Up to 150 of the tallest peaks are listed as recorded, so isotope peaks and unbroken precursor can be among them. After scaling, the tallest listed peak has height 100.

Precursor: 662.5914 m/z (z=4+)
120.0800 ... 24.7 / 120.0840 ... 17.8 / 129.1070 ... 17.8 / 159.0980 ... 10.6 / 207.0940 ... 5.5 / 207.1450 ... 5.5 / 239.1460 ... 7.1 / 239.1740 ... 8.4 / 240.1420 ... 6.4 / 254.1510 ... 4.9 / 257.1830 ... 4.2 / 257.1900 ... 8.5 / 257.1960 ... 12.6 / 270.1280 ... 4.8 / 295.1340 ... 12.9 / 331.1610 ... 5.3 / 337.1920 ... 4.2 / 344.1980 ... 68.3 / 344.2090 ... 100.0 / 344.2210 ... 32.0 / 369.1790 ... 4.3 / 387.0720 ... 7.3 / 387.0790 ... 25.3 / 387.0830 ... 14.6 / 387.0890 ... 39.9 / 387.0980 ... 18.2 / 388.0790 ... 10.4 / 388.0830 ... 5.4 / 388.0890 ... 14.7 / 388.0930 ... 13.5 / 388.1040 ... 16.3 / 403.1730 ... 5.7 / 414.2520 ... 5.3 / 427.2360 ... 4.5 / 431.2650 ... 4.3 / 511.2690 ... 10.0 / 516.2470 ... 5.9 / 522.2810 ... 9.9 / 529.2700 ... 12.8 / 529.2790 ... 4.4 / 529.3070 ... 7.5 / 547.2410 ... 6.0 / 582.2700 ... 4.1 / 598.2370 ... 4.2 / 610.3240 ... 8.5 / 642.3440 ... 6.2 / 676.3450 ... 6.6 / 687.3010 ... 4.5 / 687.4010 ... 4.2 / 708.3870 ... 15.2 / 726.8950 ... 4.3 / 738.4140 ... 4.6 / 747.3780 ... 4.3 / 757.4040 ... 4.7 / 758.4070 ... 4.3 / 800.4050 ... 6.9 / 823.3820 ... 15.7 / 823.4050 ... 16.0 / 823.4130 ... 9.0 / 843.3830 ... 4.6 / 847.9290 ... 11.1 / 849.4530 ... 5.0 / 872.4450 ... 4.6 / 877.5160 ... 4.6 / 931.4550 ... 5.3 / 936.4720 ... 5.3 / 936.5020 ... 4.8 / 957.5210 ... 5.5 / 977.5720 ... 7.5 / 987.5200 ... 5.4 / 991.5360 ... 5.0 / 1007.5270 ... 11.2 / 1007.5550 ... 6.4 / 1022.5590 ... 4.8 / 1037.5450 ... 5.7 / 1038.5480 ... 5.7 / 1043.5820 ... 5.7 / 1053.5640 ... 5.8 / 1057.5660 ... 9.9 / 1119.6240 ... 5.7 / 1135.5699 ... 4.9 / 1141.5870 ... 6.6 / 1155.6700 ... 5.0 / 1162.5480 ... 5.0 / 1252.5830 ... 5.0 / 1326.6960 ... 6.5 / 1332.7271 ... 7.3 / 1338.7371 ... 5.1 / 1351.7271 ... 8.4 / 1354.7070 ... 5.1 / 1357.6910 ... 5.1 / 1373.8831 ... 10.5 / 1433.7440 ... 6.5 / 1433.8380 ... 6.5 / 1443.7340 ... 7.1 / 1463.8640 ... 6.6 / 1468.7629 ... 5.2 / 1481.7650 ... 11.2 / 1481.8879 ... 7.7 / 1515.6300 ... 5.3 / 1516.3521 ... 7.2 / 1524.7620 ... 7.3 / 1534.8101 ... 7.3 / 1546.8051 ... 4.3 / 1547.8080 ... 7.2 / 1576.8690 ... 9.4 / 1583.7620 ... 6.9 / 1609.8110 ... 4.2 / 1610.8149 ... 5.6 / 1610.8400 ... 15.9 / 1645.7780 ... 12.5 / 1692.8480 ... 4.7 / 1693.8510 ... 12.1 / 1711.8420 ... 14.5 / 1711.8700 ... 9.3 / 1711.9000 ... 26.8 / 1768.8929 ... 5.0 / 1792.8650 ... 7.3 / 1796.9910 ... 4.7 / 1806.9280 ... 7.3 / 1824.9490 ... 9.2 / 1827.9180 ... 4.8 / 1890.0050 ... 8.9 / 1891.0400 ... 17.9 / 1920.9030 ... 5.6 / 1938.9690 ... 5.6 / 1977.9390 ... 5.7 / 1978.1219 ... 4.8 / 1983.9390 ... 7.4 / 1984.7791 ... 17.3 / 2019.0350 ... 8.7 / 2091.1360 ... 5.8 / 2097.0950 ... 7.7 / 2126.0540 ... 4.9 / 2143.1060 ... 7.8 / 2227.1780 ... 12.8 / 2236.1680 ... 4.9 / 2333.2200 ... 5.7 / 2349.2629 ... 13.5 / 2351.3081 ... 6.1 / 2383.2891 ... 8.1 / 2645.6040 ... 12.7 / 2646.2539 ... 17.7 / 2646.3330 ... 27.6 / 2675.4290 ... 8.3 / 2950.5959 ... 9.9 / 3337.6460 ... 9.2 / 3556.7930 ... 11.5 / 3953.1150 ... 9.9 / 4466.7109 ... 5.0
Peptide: FPENLRHLKNTMETIDWKVFE (90%)
Mods: none | Calculated monoisotopic mass: 2646.3264 Da | Mass error: +3.8 ppm | Bonds covered: 9 of 20 | From protein: HLA class II histocompatibility antigen gamma chain (CD74, P04233) | Protein's organism: Homo sapiens | Residues the ladder does not order: F1-R6, H7-L8, K9-M12, K18-V19, F20-E21
Peak assignments:
| m/z | ion |
|---|---|
| 120.0800 | immonium F |
| 295.1340 | y2+ |
| 522.2810 | y4+ |
| 708.3870 | y5+ |
| 757.4040 | b6+ |
| 758.4070 | b6+ 13C |
| 823.4050 | y6+ |
| 847.9290 | b14-NH3++ |
| 936.4720 | y7+ |
| 1007.5550 | b8+ |
| 1037.5450 | y8+ |
| 1038.5480 | y8+ 13C |
| 1332.7271 | b11-H2O+ |
| 1481.7650 | b12+ |
| 1610.8149 | b13+ |
| 1693.8510 | b14-H2O+ |
| 1711.8700 | b14+ |
| 1806.9280 | b15-H2O+ |
| 1824.9490 | b15+ |
| 2126.0540 | b17+ |
| 2143.1060 | y17-NH3+ |
| 2236.1680 | b18-H2O+ |

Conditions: The sample is from Homo sapiens. The spectra come from peptides that were not subjected to protease digestion. Tandem mass spectra were obtained on TripleTOF 5600.